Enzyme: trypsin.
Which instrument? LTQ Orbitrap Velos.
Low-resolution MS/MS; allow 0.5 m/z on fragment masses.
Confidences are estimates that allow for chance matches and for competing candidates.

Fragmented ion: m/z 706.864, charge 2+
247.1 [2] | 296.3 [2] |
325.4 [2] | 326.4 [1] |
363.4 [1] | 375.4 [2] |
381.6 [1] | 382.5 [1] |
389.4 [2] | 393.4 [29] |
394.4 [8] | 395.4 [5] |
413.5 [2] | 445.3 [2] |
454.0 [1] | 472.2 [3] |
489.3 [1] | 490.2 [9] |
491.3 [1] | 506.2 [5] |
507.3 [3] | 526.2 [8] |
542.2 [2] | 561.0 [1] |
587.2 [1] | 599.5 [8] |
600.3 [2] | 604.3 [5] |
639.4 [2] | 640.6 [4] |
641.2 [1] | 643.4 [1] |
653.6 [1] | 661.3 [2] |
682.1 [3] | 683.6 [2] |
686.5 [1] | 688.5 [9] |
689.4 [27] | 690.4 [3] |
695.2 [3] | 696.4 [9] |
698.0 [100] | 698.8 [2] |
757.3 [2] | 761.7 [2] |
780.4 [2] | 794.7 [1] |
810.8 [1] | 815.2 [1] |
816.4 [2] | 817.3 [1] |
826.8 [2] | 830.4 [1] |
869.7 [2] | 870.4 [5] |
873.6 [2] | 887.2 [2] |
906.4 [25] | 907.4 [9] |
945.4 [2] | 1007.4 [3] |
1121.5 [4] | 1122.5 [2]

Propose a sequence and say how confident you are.
QYNTPIGLYSEK [fairly high, 90%]

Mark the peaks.
parent-H2O(2+) = 698.0 | a6 = 689.4 | y8 = 906.4 | y6 = 696.4 | y8 13C = 907.4 | b4-NH3 = 490.2 | y4 = 526.2 | b5 = 604.3 | b8-NH3 = 870.4 | y10 = 1121.5 | y9 = 1007.4 | y10 13C = 1122.5 | b4-NH3 13C = 491.3

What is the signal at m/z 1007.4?
The peak at m/z 1007.4 comes from y9, that is, the last 9 residues (TPIGLYSEK), charge 1+.

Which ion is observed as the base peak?
That's parent-H2O(2+) at m/z 698.0, in other words the whole peptide after loss of water.

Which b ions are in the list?
b5.

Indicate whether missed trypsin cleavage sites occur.
Count: 0.